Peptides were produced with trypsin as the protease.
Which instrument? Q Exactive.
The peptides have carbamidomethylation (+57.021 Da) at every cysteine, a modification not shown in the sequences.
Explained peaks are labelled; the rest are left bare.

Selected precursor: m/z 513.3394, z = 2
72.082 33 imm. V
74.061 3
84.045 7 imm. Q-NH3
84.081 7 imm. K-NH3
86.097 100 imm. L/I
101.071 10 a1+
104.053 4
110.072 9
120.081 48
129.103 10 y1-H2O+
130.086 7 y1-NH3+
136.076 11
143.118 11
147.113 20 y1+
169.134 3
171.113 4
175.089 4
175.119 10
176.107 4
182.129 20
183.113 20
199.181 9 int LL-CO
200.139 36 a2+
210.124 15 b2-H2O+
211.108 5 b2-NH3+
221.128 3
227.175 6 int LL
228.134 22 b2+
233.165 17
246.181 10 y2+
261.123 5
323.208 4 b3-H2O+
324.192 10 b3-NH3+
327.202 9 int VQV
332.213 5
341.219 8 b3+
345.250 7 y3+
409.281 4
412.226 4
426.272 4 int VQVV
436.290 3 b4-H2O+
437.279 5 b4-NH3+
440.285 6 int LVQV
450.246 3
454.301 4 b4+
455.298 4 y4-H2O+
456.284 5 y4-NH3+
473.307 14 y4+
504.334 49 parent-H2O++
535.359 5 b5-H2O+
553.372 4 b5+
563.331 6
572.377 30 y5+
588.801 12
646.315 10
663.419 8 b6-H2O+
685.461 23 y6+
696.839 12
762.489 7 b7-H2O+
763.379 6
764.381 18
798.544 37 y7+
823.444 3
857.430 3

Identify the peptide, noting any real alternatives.
QVLLVQVVK, probability 0.99

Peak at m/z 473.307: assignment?
The peak at m/z 473.307 comes from y4+, that is, the last 4 residues (QVVK), charge 1+.

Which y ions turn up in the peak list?
y1, y2, y3, y4, y5, y6 and y7.

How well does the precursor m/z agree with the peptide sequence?
The calculated value is m/z 513.3395, and the resulting error is -0.2 ppm.